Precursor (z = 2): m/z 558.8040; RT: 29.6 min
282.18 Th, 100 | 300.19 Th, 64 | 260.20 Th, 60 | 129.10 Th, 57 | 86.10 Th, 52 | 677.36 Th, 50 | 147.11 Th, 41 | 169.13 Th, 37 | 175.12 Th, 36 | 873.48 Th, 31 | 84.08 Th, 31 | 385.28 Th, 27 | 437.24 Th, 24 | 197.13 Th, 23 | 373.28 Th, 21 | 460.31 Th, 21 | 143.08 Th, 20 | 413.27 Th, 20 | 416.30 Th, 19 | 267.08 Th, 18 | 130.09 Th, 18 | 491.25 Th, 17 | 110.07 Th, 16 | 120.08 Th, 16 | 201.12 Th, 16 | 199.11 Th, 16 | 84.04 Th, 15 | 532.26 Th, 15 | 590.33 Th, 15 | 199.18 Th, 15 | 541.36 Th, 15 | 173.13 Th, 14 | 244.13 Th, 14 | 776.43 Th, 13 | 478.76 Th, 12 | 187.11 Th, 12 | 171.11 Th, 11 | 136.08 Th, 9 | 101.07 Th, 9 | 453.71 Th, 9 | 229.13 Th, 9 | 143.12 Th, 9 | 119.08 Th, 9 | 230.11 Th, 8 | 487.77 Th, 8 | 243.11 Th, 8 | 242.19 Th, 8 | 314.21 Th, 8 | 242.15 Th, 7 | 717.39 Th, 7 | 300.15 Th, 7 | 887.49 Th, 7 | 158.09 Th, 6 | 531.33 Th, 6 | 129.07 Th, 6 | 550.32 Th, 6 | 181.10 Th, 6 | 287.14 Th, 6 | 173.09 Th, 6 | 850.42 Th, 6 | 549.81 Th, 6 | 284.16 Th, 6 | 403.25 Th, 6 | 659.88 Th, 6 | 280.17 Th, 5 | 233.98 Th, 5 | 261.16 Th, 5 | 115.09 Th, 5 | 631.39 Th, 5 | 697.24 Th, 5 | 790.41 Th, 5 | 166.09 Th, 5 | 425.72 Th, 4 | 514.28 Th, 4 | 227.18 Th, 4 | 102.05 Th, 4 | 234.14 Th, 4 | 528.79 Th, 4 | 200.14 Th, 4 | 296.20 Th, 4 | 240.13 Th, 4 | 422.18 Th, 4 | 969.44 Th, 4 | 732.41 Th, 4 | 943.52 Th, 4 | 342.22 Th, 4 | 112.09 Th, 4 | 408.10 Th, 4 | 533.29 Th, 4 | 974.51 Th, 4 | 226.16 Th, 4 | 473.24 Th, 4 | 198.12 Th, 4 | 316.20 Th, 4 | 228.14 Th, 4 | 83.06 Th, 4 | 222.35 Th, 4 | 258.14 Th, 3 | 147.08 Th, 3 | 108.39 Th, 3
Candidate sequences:
1) AATPVSVTSQR - firm, 99%
Modifications: none; Calculated monoisotopic mass: 1115.5935 Da; Matched intensity: 22%; Bond coverage: 7 of 10; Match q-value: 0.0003; Protein: Transcription initiation factor TFIID subunit 9B (Taf9b, Q6NZA9); Observed mass: 1115.593 Da; Order not fixed by the main ion series: T8-Q10
Labelled peaks: 84.04 is imm Q-17; 101.07 is imm Q; 112.09 is imm R-17; 115.09 is a2; 143.08 is b2; 158.09 is y1-17; 175.12 is y1; 244.13 is b3; 284.16 is PVS internal; 437.24 is y8(2+); 473.24 is y4-18; 478.76 is y9-18(2+); 487.77 is y9(2+); 491.25 is y4; 514.28 is y10-18(2+); 549.81 is p-18(2+); 590.33 is y5; 677.36 is y6; 776.43 is y7; 873.48 is y8

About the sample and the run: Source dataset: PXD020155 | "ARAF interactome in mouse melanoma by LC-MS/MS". The sample is from Mus musculus. Sample details: strain: NRAS-mutated mouse melanoma cells; material: cultured melanoma cells; medium: HAM F-12 with 10% fetal bovine serum; extract: anti-ARAF immunoprecipitation, on-bead tryptic digest. The protease used was trypsin. Run on Q Exactive HF-X, fragmented with HCD.